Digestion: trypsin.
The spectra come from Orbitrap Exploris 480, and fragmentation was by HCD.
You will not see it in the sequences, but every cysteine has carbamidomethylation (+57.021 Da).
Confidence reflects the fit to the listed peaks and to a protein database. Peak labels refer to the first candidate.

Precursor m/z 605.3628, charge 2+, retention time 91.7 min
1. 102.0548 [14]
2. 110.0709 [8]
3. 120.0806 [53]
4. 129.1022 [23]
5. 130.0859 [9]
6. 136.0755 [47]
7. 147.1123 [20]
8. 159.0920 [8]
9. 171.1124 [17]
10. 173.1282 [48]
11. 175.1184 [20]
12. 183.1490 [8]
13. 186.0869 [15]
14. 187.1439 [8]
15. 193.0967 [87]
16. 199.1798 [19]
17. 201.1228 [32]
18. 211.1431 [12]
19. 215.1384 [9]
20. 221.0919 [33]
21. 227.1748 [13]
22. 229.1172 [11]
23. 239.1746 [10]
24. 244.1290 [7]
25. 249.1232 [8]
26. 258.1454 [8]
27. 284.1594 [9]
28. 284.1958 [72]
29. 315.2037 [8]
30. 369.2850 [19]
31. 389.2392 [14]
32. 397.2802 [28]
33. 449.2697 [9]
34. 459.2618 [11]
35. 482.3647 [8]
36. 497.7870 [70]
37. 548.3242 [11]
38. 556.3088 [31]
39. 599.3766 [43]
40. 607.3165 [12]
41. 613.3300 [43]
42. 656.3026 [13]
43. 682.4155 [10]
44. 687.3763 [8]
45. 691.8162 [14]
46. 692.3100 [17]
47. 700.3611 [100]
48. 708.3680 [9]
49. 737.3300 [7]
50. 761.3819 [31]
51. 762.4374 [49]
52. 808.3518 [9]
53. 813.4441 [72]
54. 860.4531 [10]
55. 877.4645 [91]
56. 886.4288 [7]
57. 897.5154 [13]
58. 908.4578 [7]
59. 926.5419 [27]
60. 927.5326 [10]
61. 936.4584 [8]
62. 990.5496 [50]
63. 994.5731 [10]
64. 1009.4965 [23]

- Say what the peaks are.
    147.11 y1
  556.31 y6
  613.33 y7
  700.36 y8
  813.44 y9
  171.11 b2
  284.20 b3
  397.28 b4
  129.10 y1-18
  130.09 y1-17
  369.29 a4
  258.15 int(LSG)

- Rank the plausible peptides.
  {"LGLLLSGPPGTGK": "99%"}
Probably mixed in: GYIDYPILEK [z=2] - b2 221.09, y3 389.24, y5 599.38, y6 762.44, y7 877.46, y8 990.55